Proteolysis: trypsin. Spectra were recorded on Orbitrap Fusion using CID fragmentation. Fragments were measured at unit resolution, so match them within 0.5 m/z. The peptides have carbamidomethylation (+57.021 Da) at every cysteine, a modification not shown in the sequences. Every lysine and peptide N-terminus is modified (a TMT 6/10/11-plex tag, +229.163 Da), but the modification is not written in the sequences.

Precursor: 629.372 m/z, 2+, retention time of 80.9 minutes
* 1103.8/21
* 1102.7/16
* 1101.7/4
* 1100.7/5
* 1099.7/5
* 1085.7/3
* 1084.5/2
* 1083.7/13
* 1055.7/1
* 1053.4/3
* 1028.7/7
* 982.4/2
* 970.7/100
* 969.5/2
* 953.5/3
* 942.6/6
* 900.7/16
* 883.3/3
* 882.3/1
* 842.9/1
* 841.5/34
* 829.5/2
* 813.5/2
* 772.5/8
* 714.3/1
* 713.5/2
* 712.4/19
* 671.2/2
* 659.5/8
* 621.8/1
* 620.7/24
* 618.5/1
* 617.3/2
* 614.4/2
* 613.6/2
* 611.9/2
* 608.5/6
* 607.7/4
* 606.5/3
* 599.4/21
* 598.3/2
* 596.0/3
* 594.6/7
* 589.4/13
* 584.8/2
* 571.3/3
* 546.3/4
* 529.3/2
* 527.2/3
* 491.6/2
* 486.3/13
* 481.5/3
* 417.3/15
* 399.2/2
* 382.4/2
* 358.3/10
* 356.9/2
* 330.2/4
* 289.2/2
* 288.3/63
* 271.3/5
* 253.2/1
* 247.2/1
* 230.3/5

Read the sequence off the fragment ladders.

The precursor ion (m/z 629.372, charge 2+) has a neutral mass of 1256.729 Da.

y-ion ladder, read starting at the C-terminus, from H2O plus a proton (19.018):
y2 288.3: +269.3 = a gap that may be L/I + R (this step gives no order)
y3 417.3: +129.0 = E
y4 546.3: +129.0 = E
y5 659.5: +113.2 = L/I
y6 772.5: +113.0 = L/I
y7 900.7: +128.2 = Q
What remains between the final y ion and the whole peptide (MH+)? 357.0 = Q with the terminal +229.16

b ladder (N-terminus first), start = proton (1.007):
b1 358.3: +357.3 = Q with the terminal +229.16
b2 486.3: +128.0 = Q
b3 599.4: +113.1 = L/I
b4 712.4: +113.0 = L/I
b5 841.5: +129.1 = E
b6 970.7: +129.2 = E
b7 1083.7: +113.0 = L/I
From the last b ion to the whole peptide (MH+ - H2O): 156.0 = R

Calculated mass 1256.729 Da; matched peptide QQIIEEIR. The steps do not tell L from I, so the letters chosen there are not shown by the ladders.

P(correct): 0.99
Identified fragments: {"y2-NH3": 271.3, "y2": 288.3, "b1": 358.3, "y3": 417.3, "b2": 486.3, "y4": 546.3, "b3": 599.4, "precursor-H2O++": 620.7, "y5": 659.5, "b4": 712.4, "b4 isotope": 713.5, "y6": 772.5, "b5": 841.5, "y7": 900.7, "a6": 942.6, "b6-NH3": 953.5, "b6": 970.7, "b7": 1083.7, "b7 isotope": 1084.5}